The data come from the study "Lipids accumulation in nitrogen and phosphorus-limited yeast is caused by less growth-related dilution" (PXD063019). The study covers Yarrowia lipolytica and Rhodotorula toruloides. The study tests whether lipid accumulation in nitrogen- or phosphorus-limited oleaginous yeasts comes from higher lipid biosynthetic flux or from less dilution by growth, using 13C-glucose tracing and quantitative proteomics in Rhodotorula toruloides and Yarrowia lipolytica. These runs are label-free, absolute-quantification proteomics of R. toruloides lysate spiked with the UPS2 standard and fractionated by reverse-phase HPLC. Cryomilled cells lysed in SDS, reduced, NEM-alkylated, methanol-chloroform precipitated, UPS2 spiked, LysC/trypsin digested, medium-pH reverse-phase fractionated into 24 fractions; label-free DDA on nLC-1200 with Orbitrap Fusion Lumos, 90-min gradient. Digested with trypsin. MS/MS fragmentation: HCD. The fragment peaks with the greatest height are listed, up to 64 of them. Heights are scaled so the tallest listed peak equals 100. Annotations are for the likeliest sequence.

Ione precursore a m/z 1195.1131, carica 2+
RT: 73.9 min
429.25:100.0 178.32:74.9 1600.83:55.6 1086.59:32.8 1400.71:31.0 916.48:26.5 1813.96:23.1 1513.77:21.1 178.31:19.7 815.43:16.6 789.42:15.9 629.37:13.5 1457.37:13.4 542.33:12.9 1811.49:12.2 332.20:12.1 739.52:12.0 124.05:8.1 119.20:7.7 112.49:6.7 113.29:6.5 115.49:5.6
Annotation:
332.20 → y3
429.25 → y4
542.33 → y5
629.37 → y6
815.43 → y8
916.48 → y9
1086.59 → y11
1400.71 → y14
1600.83 → y16
1813.96 → y18
789.42 → b7
Match: LYDAINVSIDQAGLTGESLPQGK, probability 0.99
Molecular formula: C104H169N27O37
Calculated mass: 2388.2173 Da
Intensity explained: 64%
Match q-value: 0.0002